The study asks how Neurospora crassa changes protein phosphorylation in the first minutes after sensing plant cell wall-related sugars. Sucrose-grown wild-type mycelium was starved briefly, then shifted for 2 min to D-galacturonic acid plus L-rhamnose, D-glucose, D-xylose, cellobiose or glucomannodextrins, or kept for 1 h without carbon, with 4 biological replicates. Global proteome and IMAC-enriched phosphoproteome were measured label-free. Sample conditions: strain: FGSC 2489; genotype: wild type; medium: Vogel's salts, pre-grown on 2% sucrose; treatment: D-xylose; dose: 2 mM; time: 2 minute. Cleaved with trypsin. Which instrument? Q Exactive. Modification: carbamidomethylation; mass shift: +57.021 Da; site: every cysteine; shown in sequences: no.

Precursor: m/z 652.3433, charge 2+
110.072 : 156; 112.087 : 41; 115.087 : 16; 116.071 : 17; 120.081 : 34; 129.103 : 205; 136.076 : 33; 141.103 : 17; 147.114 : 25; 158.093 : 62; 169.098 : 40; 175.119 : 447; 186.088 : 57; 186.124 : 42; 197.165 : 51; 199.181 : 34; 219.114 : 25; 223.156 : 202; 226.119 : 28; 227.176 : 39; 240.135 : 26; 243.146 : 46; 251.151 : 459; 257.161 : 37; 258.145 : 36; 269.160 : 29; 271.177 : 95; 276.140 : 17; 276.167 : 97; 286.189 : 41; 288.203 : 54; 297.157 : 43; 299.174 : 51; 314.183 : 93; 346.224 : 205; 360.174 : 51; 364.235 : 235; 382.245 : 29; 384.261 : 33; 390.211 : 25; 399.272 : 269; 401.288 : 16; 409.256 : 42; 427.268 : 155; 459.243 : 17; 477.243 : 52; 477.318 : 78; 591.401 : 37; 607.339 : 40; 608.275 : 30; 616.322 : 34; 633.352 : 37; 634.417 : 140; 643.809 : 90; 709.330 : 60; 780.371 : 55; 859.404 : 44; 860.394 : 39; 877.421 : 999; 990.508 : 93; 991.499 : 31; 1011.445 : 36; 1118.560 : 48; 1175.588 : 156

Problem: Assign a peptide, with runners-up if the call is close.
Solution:
- KGGALPATMSGASR	99%

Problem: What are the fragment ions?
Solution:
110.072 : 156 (none); 112.087 : 41 (imm. R-NH3); 115.087 : 16 (none); 116.071 : 17 (none); 120.081 : 34 (none); 129.103 : 205 (none); 136.076 : 33 (none); 141.103 : 17 (none); 147.114 : 25 (none); 158.093 : 62 (y(1)-NH3); 169.098 : 40 (b(2)-NH3); 175.119 : 447 (y(1)); 186.088 : 57 (int. GGA); 186.124 : 42 (b(2)); 197.165 : 51 (none); 199.181 : 34 (none); 219.114 : 25 (none); 223.156 : 202 (none); 226.119 : 28 (b(3)-NH3); 227.176 : 39 (none); 240.135 : 26 (none); 243.146 : 46 (b(3)); 251.151 : 459 (none); 257.161 : 37 (none); 258.145 : 36 (none); 269.160 : 29 (none); 271.177 : 95 (none); 276.140 : 17 (none); 276.167 : 97 (none); 286.189 : 41 (a(4)); 288.203 : 54 (none); 297.157 : 43 (b(4)-NH3); 299.174 : 51 (int. GGAL); 314.183 : 93 (b(4)); 346.224 : 205 (none); 360.174 : 51 (none); 364.235 : 235 (none); 382.245 : 29 (none); 384.261 : 33 (none); 390.211 : 25 (y(4)); 399.272 : 269 (a(5)); 401.288 : 16 (none); 409.256 : 42 (b(5)-H2O); 427.268 : 155 (b(5)); 459.243 : 17 (none); 477.243 : 52 (y(5)); 477.318 : 78 (none); 591.401 : 37 (none); 607.339 : 40 (none); 608.275 : 30 (none); 616.322 : 34 (none); 633.352 : 37 (none); 634.417 : 140 (none); 643.809 : 90 (none); 709.330 : 60 (y(7)); 780.371 : 55 (y(8)); 859.404 : 44 (y(9)-H2O); 860.394 : 39 (y(9)-NH3); 877.421 : 999 (y(9)); 990.508 : 93 (y(10)); 991.499 : 31 (none); 1011.445 : 36 (none); 1118.560 : 48 (y(12)); 1175.588 : 156 (y(13))

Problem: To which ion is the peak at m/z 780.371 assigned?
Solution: The ion observed at m/z 780.371 is y(8). It represents the last 8 residues (ATMSGASR), charge 1+.

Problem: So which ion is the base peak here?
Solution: At m/z 877.421: y(9), corresponding to the last 9 residues (PATMSGASR), charge 1+.

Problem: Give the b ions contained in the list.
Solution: b2, b3, b4 and b5.